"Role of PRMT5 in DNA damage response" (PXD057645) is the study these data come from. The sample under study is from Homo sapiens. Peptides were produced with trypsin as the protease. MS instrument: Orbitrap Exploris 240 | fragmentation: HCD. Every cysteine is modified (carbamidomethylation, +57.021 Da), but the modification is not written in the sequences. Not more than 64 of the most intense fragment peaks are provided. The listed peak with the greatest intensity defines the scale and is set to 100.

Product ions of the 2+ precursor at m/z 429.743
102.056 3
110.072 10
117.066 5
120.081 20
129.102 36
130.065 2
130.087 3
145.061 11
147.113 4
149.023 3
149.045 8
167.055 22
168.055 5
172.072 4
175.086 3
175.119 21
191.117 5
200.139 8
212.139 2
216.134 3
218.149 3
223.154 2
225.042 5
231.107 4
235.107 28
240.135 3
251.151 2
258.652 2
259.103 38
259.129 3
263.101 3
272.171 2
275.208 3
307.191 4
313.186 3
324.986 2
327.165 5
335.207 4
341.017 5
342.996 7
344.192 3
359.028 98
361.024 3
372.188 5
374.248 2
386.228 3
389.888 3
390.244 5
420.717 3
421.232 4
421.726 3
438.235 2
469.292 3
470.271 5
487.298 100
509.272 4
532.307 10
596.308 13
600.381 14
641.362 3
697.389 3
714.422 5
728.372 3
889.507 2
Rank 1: SGNLPSKR
P(correct): 0.99
Elemental formula: C35H63N13O12
Theoretical neutral mass: 857.4719 Da
Intensity explained: 38%
Bond coverage: 6 of 7
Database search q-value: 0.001
Organism: Homo sapiens
Order not shown by the fragments: S6-K7
Assigned peaks:
a2: 117.066
b2: 145.061
y1: 175.119
a3: 231.107
b3: 259.103
int. PSK: 313.186
a4: 344.192
b4: 372.188
y7++: 386.228
y3: 390.244
parent-NH3++: 421.232
y4-H2O: 469.292
y4-NH3: 470.271
y4: 487.298
y5: 600.381
y6-NH3: 697.389
y6: 714.422